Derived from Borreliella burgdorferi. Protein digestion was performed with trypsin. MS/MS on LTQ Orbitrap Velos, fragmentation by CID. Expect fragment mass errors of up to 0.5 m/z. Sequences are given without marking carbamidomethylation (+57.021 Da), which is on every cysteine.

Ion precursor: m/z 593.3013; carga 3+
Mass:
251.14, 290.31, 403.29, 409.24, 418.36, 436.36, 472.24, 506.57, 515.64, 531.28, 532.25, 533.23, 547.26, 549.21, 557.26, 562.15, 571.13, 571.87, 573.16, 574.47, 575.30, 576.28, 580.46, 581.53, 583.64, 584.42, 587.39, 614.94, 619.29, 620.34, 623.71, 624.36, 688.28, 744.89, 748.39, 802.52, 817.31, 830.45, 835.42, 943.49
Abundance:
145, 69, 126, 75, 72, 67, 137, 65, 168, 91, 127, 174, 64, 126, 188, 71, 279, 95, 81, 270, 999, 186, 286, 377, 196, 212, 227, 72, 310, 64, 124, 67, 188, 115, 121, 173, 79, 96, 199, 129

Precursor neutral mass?
Take the m/z, subtract 1.00728, multiply what remains by 3, and you get 1776.882 Da.

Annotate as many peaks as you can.
290.31 y2 +DR; 403.29 y3 +I; 532.25 y4 +E; 619.29 y5 +S; 748.39 y6 +E; 835.42 y7 +S; 418.36 y7^2+; 547.26 y10^2+ +SGL; 830.45 b8; 943.49 b9 +L; 472.24 b9^2+; 580.46 b11^2+ +SE; 623.71 b12^2+ +S; 688.28 b13^2+ +E; 744.89 b14^2+ +I; 802.52 b15^2+ +D; 817.31 y7-H2O; 581.53 y11-H2O^2+; 614.94 b12-H2O^2+; 587.39 precursor-H2O^3+; 620.34 y5 iso1

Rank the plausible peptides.
IRIESSSGLSESEIDR - confident, 99%